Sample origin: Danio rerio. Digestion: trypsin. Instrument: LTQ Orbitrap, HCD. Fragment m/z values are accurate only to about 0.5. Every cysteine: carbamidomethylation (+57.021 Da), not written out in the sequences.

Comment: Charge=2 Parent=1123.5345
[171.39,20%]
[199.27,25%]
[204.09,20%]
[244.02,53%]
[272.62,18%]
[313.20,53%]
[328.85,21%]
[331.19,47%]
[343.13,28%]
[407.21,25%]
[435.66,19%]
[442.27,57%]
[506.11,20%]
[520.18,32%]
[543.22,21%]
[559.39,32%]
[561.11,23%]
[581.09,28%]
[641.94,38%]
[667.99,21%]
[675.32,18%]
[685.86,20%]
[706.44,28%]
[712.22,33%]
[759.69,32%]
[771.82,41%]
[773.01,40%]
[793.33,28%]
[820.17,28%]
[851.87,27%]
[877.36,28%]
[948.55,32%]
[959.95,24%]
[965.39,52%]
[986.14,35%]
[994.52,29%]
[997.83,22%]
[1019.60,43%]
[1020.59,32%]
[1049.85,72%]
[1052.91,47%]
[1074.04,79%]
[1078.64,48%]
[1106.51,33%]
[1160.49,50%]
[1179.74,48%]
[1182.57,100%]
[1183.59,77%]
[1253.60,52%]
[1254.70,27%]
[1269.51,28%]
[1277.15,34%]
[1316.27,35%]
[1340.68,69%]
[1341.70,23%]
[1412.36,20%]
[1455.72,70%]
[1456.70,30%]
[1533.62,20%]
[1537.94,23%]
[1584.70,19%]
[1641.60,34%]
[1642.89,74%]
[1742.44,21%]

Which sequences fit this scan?
VVNEYGEDSAYAELFVEGVR
ID confidence: high, 99%

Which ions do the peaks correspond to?
  331.19 y3+
  559.39 y5+
  706.44 y6+
  948.55 y8+
  1019.60 y9+
  1182.57 y10+
  1253.60 y11+
  1340.68 y12+
  1455.72 y13+
  1584.70 y14+
  793.33 y14++
  1641.60 y15+
  1074.04 y19++
  199.27 b2+
  313.20 b3+
  442.27 b4+
  965.39 a9+
  1020.59 y9+ iso1
  1183.59 y10+ iso1
  1254.70 y11+ iso1
  1341.70 y12+ iso1
  1456.70 y13+ iso1